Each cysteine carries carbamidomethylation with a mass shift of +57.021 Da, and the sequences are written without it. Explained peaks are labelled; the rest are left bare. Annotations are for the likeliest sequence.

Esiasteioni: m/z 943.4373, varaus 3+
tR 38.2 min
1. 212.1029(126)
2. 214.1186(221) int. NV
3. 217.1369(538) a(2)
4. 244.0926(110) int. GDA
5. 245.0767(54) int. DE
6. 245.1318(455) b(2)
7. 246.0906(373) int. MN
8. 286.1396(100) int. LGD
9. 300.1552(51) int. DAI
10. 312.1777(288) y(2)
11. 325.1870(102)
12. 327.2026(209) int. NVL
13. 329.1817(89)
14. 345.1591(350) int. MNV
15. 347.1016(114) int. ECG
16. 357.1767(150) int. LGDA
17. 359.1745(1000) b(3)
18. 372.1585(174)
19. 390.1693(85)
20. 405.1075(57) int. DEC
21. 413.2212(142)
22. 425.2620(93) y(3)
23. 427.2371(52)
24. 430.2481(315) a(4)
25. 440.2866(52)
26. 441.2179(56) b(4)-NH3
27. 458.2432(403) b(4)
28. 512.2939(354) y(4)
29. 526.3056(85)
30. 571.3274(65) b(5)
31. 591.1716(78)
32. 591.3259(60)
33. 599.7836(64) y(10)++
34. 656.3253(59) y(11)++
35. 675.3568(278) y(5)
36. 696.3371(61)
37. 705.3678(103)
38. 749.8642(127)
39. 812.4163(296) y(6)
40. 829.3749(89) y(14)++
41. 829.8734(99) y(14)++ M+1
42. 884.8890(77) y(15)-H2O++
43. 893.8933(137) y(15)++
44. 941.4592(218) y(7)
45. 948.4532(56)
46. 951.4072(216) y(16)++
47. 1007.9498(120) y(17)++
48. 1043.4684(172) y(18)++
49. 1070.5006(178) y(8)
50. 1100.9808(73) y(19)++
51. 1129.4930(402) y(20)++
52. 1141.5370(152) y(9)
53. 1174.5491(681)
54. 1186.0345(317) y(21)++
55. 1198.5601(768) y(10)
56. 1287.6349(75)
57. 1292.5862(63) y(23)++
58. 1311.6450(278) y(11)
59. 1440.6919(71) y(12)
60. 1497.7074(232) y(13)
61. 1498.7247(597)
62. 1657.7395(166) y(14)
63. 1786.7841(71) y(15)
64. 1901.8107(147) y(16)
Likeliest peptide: IMNVLGDAIDECGEIGAEEHYSIHR
Assignment confidence: 0.99
Molecular formula: C119H186N34O42S2 | Monoisotopic mass: 2827.2905 Da | Intensity explained: 79% | Bond coverage: 22 of 24 | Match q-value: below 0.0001 | Protein: ATP synthase subunit beta (atpD, B6EHG4) | Residues: 88-112 | Organism: Aliivibrio salmonicida | Precursor neutral mass: 2827.290 Da

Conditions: Sample origin: Aliivibrio salmonicida LFI1238. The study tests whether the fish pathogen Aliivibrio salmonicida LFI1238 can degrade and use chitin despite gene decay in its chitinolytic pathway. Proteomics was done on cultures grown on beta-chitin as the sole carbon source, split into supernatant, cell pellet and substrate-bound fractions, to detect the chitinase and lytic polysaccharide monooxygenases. Experimental condition: strain: LFI1238; medium: minimal medium with 1% beta-chitin as sole carbon source; time: mid-exponential phase. The peptides come from proteins digested with trypsin. Mass spectrometer Q Exactive, fragmentation HCD.